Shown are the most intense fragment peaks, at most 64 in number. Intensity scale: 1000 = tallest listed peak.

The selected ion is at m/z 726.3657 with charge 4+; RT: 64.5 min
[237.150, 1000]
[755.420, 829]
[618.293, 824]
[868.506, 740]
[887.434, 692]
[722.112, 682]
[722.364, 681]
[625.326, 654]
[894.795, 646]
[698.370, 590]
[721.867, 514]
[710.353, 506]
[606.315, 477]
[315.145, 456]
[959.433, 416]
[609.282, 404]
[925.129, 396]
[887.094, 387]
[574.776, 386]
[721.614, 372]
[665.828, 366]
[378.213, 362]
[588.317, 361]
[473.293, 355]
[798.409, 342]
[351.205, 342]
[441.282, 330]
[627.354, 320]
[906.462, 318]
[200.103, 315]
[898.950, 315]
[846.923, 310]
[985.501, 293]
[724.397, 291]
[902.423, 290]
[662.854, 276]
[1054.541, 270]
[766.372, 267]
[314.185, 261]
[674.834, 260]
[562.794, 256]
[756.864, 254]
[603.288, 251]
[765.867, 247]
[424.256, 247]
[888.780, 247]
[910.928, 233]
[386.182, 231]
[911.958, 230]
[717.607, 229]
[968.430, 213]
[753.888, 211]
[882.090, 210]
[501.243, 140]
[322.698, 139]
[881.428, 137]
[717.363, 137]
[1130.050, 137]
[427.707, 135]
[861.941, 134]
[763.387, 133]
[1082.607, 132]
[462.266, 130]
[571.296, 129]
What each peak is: y4^2+ at 237.150; b6 at 755.420; y10^2+ at 618.293; b7 at 868.506; precursor-NH3^4+ at 722.112; precursor-NH3^4+ iso1 at 722.364; precursor-H2O^4+ at 721.867; y12^2+ at 710.353; internal QW at 315.145; y17-H2O^2+ at 959.433; y10-H2O^2+ at 609.282; y9^2+ at 574.776; y11-H2O^2+ at 665.828; b6^2+ at 378.213; y5 at 588.317; y4 at 473.293; y6^2+ at 351.205; b4 at 441.282; b5 at 627.354; internal AQ at 200.103; y16-NH3^2+ at 902.423; y13-H2O^2+ iso1 at 766.372; b5^2+ at 314.185; y11^2+ at 674.834; y13-H2O^2+ at 765.867; b4-NH3 at 424.256; y16^2+ at 910.928; internal AQW at 386.182; y17^2+ at 968.430; y8^2+ at 501.243; y20-NH3^2+ at 1130.050; y7^2+ at 427.707; b9 at 1082.607; y5-NH3 at 571.296
Candidates, best first:
* KIAQWQLVDSNAEALSFFELDAARR with an aluminium ion in place of three protons (+23.958 Da) (unlocalised) (90%)
From protein: Soluble lytic murein transglycosylase SdpA (sdpA, A0A0H3C7P1)
Observed mass: 2901.434 Da

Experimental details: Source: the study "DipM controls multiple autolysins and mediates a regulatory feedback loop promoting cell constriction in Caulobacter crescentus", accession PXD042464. Sample origin: Caulobacter vibrioides. Sample conditions: strain: NA1000 derivative; material: cells; extract: anti-FLAG co-immunoprecipitation after formaldehyde crosslinking. Enzyme used for proteolysis: trypsin. Run on Q Exactive Plus, fragmented with HCD.